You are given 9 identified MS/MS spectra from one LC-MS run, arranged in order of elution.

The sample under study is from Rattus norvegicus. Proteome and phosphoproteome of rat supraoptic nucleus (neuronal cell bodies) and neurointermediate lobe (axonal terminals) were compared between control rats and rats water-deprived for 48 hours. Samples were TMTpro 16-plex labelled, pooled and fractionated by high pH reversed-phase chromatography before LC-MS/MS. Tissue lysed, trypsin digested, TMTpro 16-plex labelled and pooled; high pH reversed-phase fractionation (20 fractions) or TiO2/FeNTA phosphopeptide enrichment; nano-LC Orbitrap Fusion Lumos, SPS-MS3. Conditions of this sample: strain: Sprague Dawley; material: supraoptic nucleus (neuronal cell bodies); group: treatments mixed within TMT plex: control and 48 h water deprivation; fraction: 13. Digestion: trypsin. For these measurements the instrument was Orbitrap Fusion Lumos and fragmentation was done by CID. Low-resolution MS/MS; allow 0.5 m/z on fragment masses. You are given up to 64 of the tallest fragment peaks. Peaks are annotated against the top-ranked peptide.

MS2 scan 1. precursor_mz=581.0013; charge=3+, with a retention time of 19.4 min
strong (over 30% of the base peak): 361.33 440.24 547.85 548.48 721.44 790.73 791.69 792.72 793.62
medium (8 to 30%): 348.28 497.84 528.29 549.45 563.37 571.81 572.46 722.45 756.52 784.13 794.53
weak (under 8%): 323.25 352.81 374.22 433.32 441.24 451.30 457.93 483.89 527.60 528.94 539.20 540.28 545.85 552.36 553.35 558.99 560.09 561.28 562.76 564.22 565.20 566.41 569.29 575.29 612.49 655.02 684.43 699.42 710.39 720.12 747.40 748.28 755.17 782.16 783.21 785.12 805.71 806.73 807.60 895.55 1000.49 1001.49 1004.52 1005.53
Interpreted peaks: 747.40 y7+ | 655.02 y9++ +K(tmtpro)E | 497.84 b3++ +(tmtpro)-QK(tmtpro)E | 548.48 b4++ +T | 612.49 b5++ +Q | 684.43 b7++ +SG | 784.13 b9++ +AQ | 748.28 y7+ 13C
Plausible peptides:
1. (tmtpro)-QK(tmtpro)ETQSGAQR - fairly high, 90%
Measured neutral mass: 1739.982 Da

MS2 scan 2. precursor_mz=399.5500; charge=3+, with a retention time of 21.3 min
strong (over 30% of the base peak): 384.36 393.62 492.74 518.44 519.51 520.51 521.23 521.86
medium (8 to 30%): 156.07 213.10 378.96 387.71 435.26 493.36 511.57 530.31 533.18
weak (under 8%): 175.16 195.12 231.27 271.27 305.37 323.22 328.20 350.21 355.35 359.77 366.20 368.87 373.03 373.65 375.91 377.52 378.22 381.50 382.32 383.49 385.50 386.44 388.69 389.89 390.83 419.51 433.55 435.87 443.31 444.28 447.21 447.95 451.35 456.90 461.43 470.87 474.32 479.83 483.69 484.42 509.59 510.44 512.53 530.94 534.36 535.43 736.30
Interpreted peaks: 156.07 y1+ +H | 213.10 y2+ +G | 736.30 y7+ | 461.43 b1+ +(tmtpro)-R | 435.26 b5++ | 492.74 b6++ +D | 521.23 b7++ +G | 530.31 a2+ | 393.62 p-H2O+++
Plausible peptides:
1. (tmtpro)-RPPVDDGH - high, 98%
Measured neutral mass: 1195.628 Da

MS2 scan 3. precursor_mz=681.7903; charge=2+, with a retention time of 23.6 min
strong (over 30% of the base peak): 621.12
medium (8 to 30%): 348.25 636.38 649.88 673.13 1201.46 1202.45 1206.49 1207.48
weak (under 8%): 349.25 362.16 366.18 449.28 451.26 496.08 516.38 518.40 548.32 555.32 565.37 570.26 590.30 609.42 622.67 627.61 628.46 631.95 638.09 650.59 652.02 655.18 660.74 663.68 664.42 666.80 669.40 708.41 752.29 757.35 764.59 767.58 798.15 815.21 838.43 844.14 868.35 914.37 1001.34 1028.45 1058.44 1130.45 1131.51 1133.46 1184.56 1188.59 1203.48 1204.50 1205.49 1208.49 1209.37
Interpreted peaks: 655.18 y4+ | 815.21 y5+ +C(cam) | 914.37 y6+ +V | 1001.34 y7+ +S | 548.32 b3+ +(tmtpro)-GSV | 708.41 b4+ +C(cam) | 673.13 p-H2O++
Plausible peptides:
1. (tmtpro)-GSVC(cam)C(cam)C(cam)C(cam)R - fairly high, 90%
Measured neutral mass: 1361.566 Da

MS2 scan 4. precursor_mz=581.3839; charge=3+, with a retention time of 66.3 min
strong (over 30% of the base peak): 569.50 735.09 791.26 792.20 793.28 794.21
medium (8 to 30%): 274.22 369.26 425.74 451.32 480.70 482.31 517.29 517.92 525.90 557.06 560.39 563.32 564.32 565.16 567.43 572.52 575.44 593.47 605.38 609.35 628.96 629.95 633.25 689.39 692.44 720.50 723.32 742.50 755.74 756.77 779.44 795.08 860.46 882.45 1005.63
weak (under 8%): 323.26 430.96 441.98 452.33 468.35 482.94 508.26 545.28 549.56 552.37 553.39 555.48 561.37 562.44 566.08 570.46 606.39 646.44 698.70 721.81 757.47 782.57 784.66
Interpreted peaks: 451.32 y1+ +K(tmtpro) | 508.26 y2+ +G | 605.38 y3+ +P | 692.44 y4+ +S | 779.44 y5+ +S | 1005.63 y7+ +LL | 369.26 b1++ +(tmtpro)-K(tmtpro) | 425.74 b2++ +L | 482.31 b3++ +L | 525.90 b4++ +S | 569.50 b5++ +S | 646.44 b7++ +PG | 560.39 b5-H2O++ | 575.44 p-H2O+++ | 452.33 y1+ 13C | 606.39 y3+ 13C
Plausible peptides:
1. (tmtpro)-K(tmtpro)LLSSPGK(tmtpro) - high, 99%
Measured neutral mass: 1741.130 Da

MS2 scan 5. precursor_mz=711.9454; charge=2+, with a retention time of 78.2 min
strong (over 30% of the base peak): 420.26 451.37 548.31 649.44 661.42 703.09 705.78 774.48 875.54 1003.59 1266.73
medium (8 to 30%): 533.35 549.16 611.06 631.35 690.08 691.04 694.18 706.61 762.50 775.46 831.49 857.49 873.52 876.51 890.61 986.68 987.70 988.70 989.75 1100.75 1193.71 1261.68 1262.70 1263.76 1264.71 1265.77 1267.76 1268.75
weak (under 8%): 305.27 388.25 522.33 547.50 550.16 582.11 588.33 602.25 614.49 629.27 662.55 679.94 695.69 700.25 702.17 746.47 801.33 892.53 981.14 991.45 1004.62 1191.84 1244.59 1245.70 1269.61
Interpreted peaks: 451.37 y1+ +K(tmtpro) | 548.31 y2+ +P | 649.44 y3+ +T | 762.50 y4+ +I | 890.61 y5+ +Q | 1003.59 y6+ +L | 420.26 b1+ +(tmtpro)-D | 533.35 b2+ +L | 661.42 b3+ +Q | 774.48 b4+ +I | 875.54 b5+ +T | 631.35 y3-H2O+ | 873.52 y5-NH3+ | 986.68 y6-NH3+ | 857.49 b5-H2O+ | 746.47 a4+ | 703.09 p-H2O++ | 549.16 y2+ 13C | 662.55 b3+ 13C | 775.46 b4+ 13C | 876.51 b5+ 13C | 1004.62 y6+ 13C
Plausible peptides:
1. (tmtpro)-DLQITPK(tmtpro) - high, 99%
Measured neutral mass: 1421.876 Da

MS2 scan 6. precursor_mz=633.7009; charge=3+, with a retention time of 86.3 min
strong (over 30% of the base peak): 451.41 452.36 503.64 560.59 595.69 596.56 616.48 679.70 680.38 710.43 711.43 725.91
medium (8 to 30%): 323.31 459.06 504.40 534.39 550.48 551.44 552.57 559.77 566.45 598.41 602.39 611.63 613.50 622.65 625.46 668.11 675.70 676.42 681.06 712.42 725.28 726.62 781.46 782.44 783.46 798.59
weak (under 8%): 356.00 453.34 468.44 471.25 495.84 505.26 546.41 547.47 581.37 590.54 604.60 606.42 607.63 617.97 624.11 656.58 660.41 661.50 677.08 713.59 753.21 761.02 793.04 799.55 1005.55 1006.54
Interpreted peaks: 451.41 y1+ +K(tmtpro) | 550.48 y2+ +V | 710.43 y3+ +C(cam) | 781.46 y4+ +A | 546.41 b2+ +(tmtpro)-QL | 1005.55 b7+ | 503.64 b7++ | 559.77 b8++ +I | 595.69 b9++ +A | 675.70 b10++ +C(cam) | 459.06 b6-H2O++ | 725.28 b11++ or y11-H2O++ | 452.36 y1+ 13C
Plausible peptides:
1. (tmtpro)-QLTESAAIAC(cam)VK(tmtpro) - fairly high, 90%
Measured neutral mass: 1898.081 Da

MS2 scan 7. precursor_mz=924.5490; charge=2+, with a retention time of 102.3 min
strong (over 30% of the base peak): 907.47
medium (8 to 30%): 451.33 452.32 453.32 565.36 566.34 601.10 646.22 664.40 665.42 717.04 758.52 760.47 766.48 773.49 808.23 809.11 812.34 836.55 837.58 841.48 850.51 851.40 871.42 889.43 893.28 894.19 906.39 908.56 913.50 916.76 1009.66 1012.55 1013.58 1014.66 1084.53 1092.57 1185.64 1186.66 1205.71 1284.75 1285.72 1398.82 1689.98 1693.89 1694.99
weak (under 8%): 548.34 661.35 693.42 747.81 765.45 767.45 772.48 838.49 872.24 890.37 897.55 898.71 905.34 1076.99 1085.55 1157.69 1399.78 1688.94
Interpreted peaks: 451.33 y1+ +K(tmtpro) | 693.42 y3+ +QN | 1012.55 y6+ +TAF | 452.32 b1+ +(tmtpro)-F | 664.40 b3+ +IV | 765.45 b4+ +T | 836.55 b5+ +A | 565.36 y2+ or b2+
Plausible peptides:
1. (tmtpro)-FIVTATAFQNK(tmtpro) - fairly high, 90%
Measured neutral mass: 1847.083 Da

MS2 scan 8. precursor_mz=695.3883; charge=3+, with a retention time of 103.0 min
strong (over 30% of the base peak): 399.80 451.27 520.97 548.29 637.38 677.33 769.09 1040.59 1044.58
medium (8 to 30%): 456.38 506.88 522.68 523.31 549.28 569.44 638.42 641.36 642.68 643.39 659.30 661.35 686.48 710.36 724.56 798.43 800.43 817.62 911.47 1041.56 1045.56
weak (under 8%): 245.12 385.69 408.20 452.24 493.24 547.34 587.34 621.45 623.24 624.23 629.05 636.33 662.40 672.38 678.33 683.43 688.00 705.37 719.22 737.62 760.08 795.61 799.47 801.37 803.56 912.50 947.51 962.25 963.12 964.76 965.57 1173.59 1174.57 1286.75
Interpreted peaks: 451.27 y1+ +K(tmtpro) | 637.38 y2+ +W | 800.43 y3+ +Y | 947.51 y4+ +F | 1044.58 y5+ +P | 522.68 y5++ | 1173.59 y6+ +E | 587.34 y6++ | 1286.75 y7+ +L | 769.09 y9++ +LH | 548.29 b2+ +(tmtpro)-QD | 661.35 b3+ +L | 798.43 b4+ +H | 399.80 b4++ | 911.47 b5+ +L | 456.38 b5++ | 1040.59 b6+ +E | 520.97 b6++ | 569.44 b7++ +P | 642.68 b8++ +F | 724.56 b9++ +Y | 817.62 b10++ or y10-H2O++ | 452.24 y1+ 13C | 549.28 b2+ 13C | 638.42 y2+ 13C | 662.40 b3+ 13C | 799.47 b4+ 13C | 801.37 y3+ 13C | 912.50 b5+ 13C | 1041.56 b6+ 13C | 1045.56 y5+ 13C | 1174.57 y6+ 13C
Plausible peptides:
1. (tmtpro)-QDLHLEPFYWK(tmtpro) - high, 99%
Measured neutral mass: 2083.143 Da

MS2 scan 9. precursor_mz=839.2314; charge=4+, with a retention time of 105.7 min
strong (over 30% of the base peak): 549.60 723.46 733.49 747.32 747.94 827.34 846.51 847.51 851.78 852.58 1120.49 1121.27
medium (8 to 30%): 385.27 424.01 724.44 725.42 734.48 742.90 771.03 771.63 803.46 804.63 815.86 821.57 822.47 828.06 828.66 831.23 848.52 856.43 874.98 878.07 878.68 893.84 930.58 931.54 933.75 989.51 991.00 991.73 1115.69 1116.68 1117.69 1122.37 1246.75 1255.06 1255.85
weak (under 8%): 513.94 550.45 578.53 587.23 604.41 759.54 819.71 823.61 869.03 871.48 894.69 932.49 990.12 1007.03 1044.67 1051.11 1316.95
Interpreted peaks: 385.27 y3+ +PIR | 723.46 y6+ +PQI | 578.53 y7++ +K(tmtpro) | 827.34 y12++ | 933.75 y14++ +NV | 1120.49 y17++ +PM(ox)E | 747.32 y17+++ | 771.03 y18+++ +A | 804.63 y19+++ +T | 1255.06 y20++ +P | 604.41 b3+ +(tmtpro)-SVI | 733.49 b4+ +E | 846.51 b5+ +I | 1044.67 b7+ +PT | 1115.69 b8+ +A | 851.78 b13++ | 828.66 b5-H2O+ | 734.48 b4+ 13C | 847.51 b5+ 13C | 1116.68 b8+ 13C
Plausible peptides:
1. (tmtpro)-SVIEIPTAPM(ox)ENVPSAEIK(tmtpro)PQIPIR - high, 99%
Measured neutral mass: 3352.896 Da